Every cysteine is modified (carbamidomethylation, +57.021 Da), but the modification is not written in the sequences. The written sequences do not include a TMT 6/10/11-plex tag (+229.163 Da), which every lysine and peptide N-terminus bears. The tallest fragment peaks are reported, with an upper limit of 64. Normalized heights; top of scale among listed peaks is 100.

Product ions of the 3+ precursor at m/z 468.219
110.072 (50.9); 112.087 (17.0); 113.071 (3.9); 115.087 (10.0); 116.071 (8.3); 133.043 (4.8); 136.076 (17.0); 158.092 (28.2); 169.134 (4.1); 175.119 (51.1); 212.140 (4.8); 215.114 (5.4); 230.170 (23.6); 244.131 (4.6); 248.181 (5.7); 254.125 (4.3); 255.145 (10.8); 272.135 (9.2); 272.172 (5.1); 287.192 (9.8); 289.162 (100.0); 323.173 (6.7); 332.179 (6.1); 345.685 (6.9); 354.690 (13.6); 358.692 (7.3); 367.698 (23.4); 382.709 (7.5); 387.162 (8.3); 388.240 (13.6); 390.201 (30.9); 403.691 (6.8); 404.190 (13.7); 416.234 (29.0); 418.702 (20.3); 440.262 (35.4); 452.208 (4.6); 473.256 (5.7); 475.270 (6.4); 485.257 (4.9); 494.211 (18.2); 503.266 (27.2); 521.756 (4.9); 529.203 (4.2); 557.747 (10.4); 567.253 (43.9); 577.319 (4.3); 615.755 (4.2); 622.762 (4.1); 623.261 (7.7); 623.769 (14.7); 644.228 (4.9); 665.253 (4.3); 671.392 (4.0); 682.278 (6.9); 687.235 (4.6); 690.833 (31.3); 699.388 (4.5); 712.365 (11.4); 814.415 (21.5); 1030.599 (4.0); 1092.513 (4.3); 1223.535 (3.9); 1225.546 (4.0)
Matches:
* GESPVDYDGGR with a sodium ion in place of a proton (+21.982 Da) (unlocalised), highly likely
From protein: Protein disulfide-isomerase A6 (Pdia6, Q922R8); Protein's organism: Mus musculus; Measured neutral mass: 1401.635 Da
Fragment matches:
y1: 175.119
y3: 289.162
y4: 404.190
y5: 567.253
y9 2+: 494.211
b1: 287.192
b2: 416.234
b3: 503.266
b5: 699.388
y1-NH3: 158.092
y2-NH3: 215.114
y3-NH3: 272.135
y4-NH3: 387.162
y6-NH3: 687.235
b3-H2O: 485.257
a2: 388.240
a3: 475.270
a5: 671.392
imm(R-NH3): 112.087
imm(Y): 136.076
cleaved tag: 230.170

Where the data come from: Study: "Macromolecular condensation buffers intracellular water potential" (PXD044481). In terms of species, the sample is from Mus musculus. The sample: material: primary lung fibroblasts; tmt channels: control, hypoosmotic, hyperosmotic, low temperature, high temperature (duplicates) mixed in one run. Protein digestion was performed with trypsin. Spectra were acquired by HCD fragmentation; the instrument was Q Exactive.